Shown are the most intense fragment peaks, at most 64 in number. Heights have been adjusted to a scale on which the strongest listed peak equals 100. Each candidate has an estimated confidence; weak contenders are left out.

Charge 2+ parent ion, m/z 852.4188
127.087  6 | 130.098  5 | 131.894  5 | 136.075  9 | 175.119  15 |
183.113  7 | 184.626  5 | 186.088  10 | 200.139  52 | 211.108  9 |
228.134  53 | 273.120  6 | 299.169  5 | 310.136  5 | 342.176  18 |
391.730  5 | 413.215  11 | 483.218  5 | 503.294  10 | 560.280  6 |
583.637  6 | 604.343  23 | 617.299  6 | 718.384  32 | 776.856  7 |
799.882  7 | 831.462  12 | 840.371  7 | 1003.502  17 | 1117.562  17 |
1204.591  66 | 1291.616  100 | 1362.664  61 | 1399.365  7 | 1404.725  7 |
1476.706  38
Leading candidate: NLNASSND[+57.0215]LNTSLQR, likely
Identified fragments:
  175.119 y1
  186.088 int. NA
  200.139 a2
  211.108 b2-NH3
  228.134 b2
  273.120 int. NAS
  299.169 int. LNA
  342.176 b3
  413.215 b4
  483.218 b5-NH3
  503.294 y4
  604.343 y5
  718.384 y6
  831.462 y7
  1117.562 y9
  1204.591 y10
  1291.616 y11
  1362.664 y12
  1476.706 y13

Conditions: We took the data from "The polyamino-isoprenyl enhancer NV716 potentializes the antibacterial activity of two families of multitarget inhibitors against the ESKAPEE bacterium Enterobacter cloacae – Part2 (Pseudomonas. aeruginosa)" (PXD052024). Organism of origin: Pseudomonas aeruginosa BWHPSA046. The protease used was trypsin. Data acquired on Q Exactive Plus. These are deconvoluted peaks, so an ion of higher charge, the precursor included, can appear at its 1+ m/z.